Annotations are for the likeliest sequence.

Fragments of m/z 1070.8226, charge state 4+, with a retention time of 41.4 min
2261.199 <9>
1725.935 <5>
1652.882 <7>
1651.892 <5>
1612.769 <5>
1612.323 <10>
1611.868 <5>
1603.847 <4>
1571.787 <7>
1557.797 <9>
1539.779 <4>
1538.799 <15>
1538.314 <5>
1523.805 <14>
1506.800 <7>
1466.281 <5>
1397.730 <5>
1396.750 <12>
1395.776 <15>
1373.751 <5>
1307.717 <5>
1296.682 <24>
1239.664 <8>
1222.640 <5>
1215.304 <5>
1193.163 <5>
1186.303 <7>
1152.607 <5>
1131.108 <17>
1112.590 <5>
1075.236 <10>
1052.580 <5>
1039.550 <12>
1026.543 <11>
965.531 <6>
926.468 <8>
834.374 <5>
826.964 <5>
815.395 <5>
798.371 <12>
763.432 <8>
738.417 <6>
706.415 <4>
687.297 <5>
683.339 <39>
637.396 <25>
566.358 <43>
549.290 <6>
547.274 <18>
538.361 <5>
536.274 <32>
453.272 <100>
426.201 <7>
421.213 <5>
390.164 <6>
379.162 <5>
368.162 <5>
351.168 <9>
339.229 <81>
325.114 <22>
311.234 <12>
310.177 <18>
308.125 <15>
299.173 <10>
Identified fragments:
- 683.339: y5
- 536.274: y4
- 1296.682: y11
- 310.177: y2
- 1131.108: y21 2+
- 1395.776: y12
- 308.125: SGY internal
- 1523.805: y13
- 798.371: y6
- 1039.550: y8
- 299.173: NLA internal
- 2261.199: y21
- 926.468: y7
- 1239.664: y10
- 426.201: PAGAE internal
- 1506.800: y13-NH3
- 1652.882: y14 isotope
- 379.162: ASGY internal
- 1538.314: y29 2+
- 421.213: y3-H2O
- 1112.590: y31 3+
- 1651.892: y14
- 1611.868: y30 2+
- 1222.640: y10-NH3
- 1466.281: y27 2+
Sequence: LLINLASGYLFGSGEDQLKPAGAEALKQVGSILKDFPEYK (high)
Molecular formula: C197H311N47O59; Calculated monoisotopic mass: 4279.2780 Da; Share of listed intensity explained: 36%; Backbone bonds with an ion: 16 of 39; From protein: Putative Outer membrane protein, OmpA/MotB family (NITMOv2_0198, A0A0K2G6R5); Protein's organism: Nitrospira moscoviensis; Precursor neutral mass: 4279.261 Da

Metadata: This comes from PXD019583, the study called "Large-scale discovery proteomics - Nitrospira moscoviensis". The sample originates from Nitrospira moscoviensis. Sample conditions: strain: M-1; genome: NZ_CP011801.1; material: cells; medium: NOB mineral salts medium with nitrite; setting: membrane bioreactor, steady state; extract: membrane protein fraction (DDM solubilised). Proteins were digested with trypsin. Instrument of acquisition: Q Exactive.